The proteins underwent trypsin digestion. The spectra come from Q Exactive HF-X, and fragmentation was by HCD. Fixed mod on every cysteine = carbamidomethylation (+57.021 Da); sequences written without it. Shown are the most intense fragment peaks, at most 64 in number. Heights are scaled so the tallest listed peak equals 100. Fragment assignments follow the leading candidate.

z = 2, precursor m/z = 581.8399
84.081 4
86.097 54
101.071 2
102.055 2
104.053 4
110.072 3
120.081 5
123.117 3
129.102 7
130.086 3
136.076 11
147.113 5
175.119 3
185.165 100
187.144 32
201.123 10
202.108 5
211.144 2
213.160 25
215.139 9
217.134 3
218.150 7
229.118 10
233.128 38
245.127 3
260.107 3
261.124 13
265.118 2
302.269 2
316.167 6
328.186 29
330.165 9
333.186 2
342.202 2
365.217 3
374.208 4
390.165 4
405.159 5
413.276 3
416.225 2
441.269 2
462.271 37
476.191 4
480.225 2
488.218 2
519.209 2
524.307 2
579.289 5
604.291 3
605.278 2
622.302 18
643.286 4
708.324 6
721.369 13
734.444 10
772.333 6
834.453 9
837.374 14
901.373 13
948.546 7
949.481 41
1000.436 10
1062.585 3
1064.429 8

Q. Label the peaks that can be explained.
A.
| m/z | ion |
|---|---|
| 147.11 | y1 +K |
| 524.31 | y4 +YLT |
| 734.44 | y6 +PL |
| 948.55 | y8 +DV |
| 215.14 | b2 +TL |
| 330.17 | b3 +D |
| 129.10 | y1-H2O |
| 130.09 | y1-NH3 |
| 187.14 | a2 |
| 374.21 | internal PLY |
| 84.08 | K-NH3 immonium |
| 86.10 | L/I immonium |
| 136.08 | Y immonium |

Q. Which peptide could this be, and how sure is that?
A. TLDVPLYLTK [98%]
Looks chimeric with: VIDLVCPFAK (2+, m/z 581.32): b2 213.16, y2 218.15, b3 328.19, y3 365.22, b4 441.27, y4 462.27, y5 622.30, y6 721.37, y7 834.45, y8 949.48